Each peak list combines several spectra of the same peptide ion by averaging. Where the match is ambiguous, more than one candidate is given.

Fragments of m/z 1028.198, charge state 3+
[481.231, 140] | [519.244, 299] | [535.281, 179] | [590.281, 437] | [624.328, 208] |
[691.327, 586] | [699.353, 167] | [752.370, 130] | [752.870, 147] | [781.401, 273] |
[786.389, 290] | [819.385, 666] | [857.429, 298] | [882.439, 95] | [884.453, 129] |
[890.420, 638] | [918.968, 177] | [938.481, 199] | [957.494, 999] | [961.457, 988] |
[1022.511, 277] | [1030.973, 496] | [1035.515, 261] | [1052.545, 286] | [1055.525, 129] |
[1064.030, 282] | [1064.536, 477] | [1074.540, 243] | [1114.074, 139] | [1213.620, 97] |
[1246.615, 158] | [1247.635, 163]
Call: SPQSVSLSAVPGTPVTAWAATLAAQTASDAAR
Conf.: strong
PTMs: none | Theoretical neutral mass: 3081.5731 Da | Bond coverage: 13 of 31 | Order not shown by the fragments: S1-L7, P11-A17, W18-A19, A20-T21, S28-R32
Identified fragments: 519.244 is y5, 590.281 is y6, 691.327 is y7, 819.385 is y8, 890.420 is y9, 961.457 is y10, 481.231 is y10²⁺, 1074.540 is y11, 1246.615 is y13, 752.370 is y15²⁺, 1064.030 is y22²⁺, 699.353 is b7, 786.389 is b8, 857.429 is b9, 1055.525 is y22-NH3²⁺, 938.481 is b10-H2O, 1022.511 is precursor-NH3³⁺, 752.870 is y15²⁺ M+1, 1064.536 is y22²⁺ M+1, 1247.635 is y13 M+1

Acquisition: This sample is of Zea mays origin. Tandem mass spectra were obtained by CID.